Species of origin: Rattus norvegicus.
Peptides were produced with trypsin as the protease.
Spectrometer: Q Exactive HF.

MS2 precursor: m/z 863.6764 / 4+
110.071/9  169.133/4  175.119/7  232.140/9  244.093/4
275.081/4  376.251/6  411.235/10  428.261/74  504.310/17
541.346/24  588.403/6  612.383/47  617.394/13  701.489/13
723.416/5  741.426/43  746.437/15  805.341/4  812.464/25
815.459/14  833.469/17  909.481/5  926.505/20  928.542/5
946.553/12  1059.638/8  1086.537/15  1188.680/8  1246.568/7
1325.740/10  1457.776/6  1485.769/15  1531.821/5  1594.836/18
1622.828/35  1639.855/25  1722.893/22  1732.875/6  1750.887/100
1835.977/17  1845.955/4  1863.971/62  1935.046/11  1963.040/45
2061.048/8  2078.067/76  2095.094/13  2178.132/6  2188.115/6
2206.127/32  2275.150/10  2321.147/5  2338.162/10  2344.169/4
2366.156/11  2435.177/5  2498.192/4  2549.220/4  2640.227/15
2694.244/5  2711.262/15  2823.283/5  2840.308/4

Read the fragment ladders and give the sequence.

Precursor m/z = 863.6764, charge = 4+, neutral mass = 3450.676 Da.

y-ion series, C-terminus onward, starting at 19.018 (water plus a proton):
y1 175.119: +156.101 = R
y2 232.140: +57.021 = G
y4 428.261: +196.121 = possibly P + V (order not shown)
y5 541.346: +113.085 = L/I
y6 612.383: +71.037 = A
y7 741.426: +129.043 = E
y8 812.464: +71.038 = A
y9 926.505: +114.041 = N
y10 1086.537: +160.032 = C(+57.02)
y11 1246.568: +160.031 = C(+57.02)
Subtracting the last y ion from MH+: 2205.12 = unidentified residues

b series, read from the N-terminus, starting from a proton (1.007):
b1 376.251: +375.244 = A with the terminal +304.21
b2 504.310: +128.059 = Q
b3 617.394: +113.084 = L/I
b4 746.437: +129.043 = E
b5 833.469: +87.032 = S
b6 946.553: +113.084 = L/I
b7 1059.638: +113.085 = L/I
b8 1188.680: +129.042 = E
b9 1325.740: +137.060 = H
b10 1485.769: +160.029 = C(+57.02)
b11 1622.828: +137.059 = H
b12 1750.887: +128.059 = Q
b13 1863.971: +113.084 = L/I
b14 1963.040: +99.069 = V
b15 2078.067: +115.027 = D
b16 2206.127: +128.060 = Q
b17 2366.156: +160.029 = C(+57.02)
b19 2640.227: +274.071 = possibly C(+57.02) + N (order not shown)
b20 2711.262: +71.035 = A
b21 2840.308: +129.046 = E

Partial sequence: [TMTpro]-AQLESLLEHC[Carbamidomethyl]HQLVDQC[Carbamidomethyl]C[Carbamidomethyl]NAEAL<gap 196.121>GR. Any L could be I.

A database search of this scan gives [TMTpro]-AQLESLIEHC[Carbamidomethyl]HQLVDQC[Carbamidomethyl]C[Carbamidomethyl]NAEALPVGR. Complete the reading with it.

196.121 = PV (calculated 196.121)
Whole peptide: calculated 3450.677 Da, measured 3450.676.

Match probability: 99%
Ion assignments: 110.071 (imm. H), 175.119 (y1), 232.140 (y2), 244.093 (int(DQ)), 275.081 (int(C[Carbamidomethyl]N)), 376.251 (b1), 411.235 (y4-NH3), 428.261 (y4), 504.310 (b2), 541.346 (y5), 612.383 (y6), 617.394 (b3), 723.416 (y7-H2O), 741.426 (y7), 746.437 (b4), 812.464 (y8), 815.459 (b5-H2O), 833.469 (b5), 909.481 (y9-NH3), 926.505 (y9), 928.542 (b6-H2O), 946.553 (b6), 1059.638 (b7), 1086.537 (y10), 1188.680 (b8), 1246.568 (y11), 1325.740 (b9), 1457.776 (a10), 1485.769 (b10), 1594.836 (a11), 1622.828 (b11), 1722.893 (a12), 1732.875 (b12-H2O), 1750.887 (b12), 1835.977 (a13), 1845.955 (b13-H2O), 1863.971 (b13), 1935.046 (a14), 1963.040 (b14), 2061.048 (b15-NH3), 2078.067 (b15), 2178.132 (a16), 2188.115 (b16-H2O), 2206.127 (b16), 2338.162 (a17), 2366.156 (b17), 2640.227 (b19), 2694.244 (b20-NH3), 2711.262 (b20), 2823.283 (b21-NH3), 2840.308 (b21)